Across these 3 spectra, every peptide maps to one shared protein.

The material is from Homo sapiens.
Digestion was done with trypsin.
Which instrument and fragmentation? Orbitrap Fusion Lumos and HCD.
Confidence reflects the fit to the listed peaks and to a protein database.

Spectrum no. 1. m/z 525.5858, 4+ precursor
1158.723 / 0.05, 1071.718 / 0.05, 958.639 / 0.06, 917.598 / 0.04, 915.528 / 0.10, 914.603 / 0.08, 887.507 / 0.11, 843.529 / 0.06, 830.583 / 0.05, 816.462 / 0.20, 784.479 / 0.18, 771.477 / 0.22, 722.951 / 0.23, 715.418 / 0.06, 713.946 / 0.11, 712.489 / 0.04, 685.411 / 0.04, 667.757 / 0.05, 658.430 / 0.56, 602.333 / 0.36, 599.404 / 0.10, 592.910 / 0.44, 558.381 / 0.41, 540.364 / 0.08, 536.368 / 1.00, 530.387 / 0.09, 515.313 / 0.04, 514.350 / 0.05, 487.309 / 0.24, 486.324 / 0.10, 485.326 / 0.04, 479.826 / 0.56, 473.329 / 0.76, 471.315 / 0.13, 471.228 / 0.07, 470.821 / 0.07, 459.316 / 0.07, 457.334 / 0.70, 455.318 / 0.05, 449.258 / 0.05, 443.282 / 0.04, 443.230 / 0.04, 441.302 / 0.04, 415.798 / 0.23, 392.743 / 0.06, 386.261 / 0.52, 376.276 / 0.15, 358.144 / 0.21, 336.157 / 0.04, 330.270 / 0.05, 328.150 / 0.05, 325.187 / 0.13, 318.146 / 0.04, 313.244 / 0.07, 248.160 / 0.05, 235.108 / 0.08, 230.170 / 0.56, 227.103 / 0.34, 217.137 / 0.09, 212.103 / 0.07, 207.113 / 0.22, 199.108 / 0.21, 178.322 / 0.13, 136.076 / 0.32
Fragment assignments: 376.276 = y1 +K[+229.1629], 473.329 = y2 +P, 830.583 = y3 +K[+229.1629], 415.798 = y3(2+), 958.639 = y4 +Q, 479.826 = y4(2+), 1071.718 = y5 +I, 536.368 = y5(2+), 592.910 = y6(2+) +I, 658.430 = y7(2+) +M, 722.951 = y8(2+) +E, 771.477 = y9(2+) +P, 457.334 = b2 +VK[+229.1629], 558.381 = b3 +T, 784.479 = b5 +PE, 392.743 = b5(2+), 455.318 = y2-H2O, 471.315 = y4-NH3(2+), 713.946 = y8-H2O(2+), 540.364 = b3-H2O, 449.258 = b6-H2O(2+), 530.387 = a3, 199.108 = int. TP, 227.103 = int. PE, 328.150 = int. TPE, 358.144 = int. PEM, 441.302 = int. K[+229.1629]T-H2O, 459.316 = int. K[+229.1629]T, 471.228 = int. PEMI, 486.324 = int. QK[+229.1629], 599.404 = int. IQK[+229.1629], 685.411 = int. K[+229.1629]TPE, 712.489 = int. IIQK[+229.1629], 230.170 = cleaved tag
Best match: VK[+229.1629]TPEMIIQK[+229.1629]PK[+229.1629]
Estimated probability: 0.99
Lower-ranked matches: none

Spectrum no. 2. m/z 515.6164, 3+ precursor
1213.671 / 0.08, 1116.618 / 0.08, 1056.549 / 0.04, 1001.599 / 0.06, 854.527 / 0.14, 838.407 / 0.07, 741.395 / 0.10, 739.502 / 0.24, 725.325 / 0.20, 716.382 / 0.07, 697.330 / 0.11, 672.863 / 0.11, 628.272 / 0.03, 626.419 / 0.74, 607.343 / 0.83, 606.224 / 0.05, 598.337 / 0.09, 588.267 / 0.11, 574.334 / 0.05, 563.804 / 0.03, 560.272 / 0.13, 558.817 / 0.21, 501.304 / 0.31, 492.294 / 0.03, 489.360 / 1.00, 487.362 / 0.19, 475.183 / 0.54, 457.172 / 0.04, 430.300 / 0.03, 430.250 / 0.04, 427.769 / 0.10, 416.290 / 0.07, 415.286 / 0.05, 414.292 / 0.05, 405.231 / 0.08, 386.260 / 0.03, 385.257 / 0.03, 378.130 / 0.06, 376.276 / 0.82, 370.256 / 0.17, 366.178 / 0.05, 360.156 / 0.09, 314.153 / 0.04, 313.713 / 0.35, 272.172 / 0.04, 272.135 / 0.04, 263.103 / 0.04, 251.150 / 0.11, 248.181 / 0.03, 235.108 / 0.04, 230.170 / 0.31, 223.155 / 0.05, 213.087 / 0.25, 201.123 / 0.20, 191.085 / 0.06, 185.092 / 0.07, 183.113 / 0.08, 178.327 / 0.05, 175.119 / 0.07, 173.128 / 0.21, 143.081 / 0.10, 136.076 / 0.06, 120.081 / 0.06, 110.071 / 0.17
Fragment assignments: 376.276 = y1 +K[+229.1629], 489.360 = y2 +L, 626.419 = y3 +H, 313.713 = y3(2+), 739.502 = y4 +L, 370.256 = y4(2+), 854.527 = y5 +D, 427.769 = y5(2+), 1001.599 = y6 +F, 501.304 = y6(2+), 1116.618 = y7 +D, 558.817 = y7(2+), 1213.671 = y8 +P, 607.343 = y8(2+), 405.231 = y8(3+), 672.863 = y9(2+) +M, 716.382 = y10(2+) +S, 201.123 = b2 +IS, 492.294 = y6-H2O(2+), 598.337 = y8-H2O(2+), 183.113 = b2-H2O, 314.153 = b3-H2O, 173.128 = a2, 185.092 = int. PD-CO, 213.087 = int. PD, 223.155 = int. LH-CO, 235.108 = int. DF-CO, 251.150 = int. LH, 263.103 = int. DF, 360.156 = int. PDF, 366.178 = int. DLH, 378.130 = int. DFD, 475.183 = int. PDFD, 588.267 = int. PDFDL, 725.325 = int. PDFDLH, 110.071 = immonium H, 120.081 = immonium F, 230.170 = cleaved tag
Best match: ISMPDFDLHLK[+229.1629]
Estimated probability: 0.99
Lower-ranked matches: none

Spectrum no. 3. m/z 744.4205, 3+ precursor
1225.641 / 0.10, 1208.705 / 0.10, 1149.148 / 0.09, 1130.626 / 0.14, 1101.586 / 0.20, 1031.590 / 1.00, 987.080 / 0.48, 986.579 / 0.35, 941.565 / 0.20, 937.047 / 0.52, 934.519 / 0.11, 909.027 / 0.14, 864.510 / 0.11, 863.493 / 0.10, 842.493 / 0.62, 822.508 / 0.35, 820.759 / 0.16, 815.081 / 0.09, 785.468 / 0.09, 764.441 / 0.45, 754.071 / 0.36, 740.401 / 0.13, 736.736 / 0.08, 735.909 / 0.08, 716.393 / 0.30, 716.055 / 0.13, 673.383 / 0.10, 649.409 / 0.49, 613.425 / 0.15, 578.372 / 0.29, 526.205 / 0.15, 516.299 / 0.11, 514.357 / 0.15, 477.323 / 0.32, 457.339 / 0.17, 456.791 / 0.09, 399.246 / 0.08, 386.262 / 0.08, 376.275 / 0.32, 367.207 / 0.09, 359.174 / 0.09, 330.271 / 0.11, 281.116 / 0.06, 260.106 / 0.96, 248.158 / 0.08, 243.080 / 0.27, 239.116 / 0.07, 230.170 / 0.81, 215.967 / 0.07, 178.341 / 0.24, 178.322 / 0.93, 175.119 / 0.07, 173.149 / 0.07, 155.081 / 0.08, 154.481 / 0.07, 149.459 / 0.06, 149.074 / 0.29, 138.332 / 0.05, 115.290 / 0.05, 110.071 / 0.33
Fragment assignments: 376.275 = y1 +K[+229.1629], 477.323 = y2 +T, 578.372 = y3 +T, 649.409 = y4 +A, 764.441 = y5 +D, 1031.590 = y8 +PGI, 516.299 = y8(2+), 822.508 = y12(2+), 937.047 = y15(2+) +GGD, 986.579 = y16(2+) +V, 260.106 = b2 +MQ, 359.174 = b3 +V, 1101.586 = b9, 243.080 = b2-NH3, 155.081 = int. PG, 514.357 = int. GVK[+229.1629], 613.425 = int. GVK[+229.1629]V, 230.170 = cleaved tag, 987.080 = y16(2+) isotope
Best match: MQVGGDGVK[+229.1629]VPGIDATTK[+229.1629]
Estimated probability: 0.99
Lower-ranked matches: none

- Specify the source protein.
  Neuroblast differentiation-associated protein AHNAK (AHNAK, Q09666).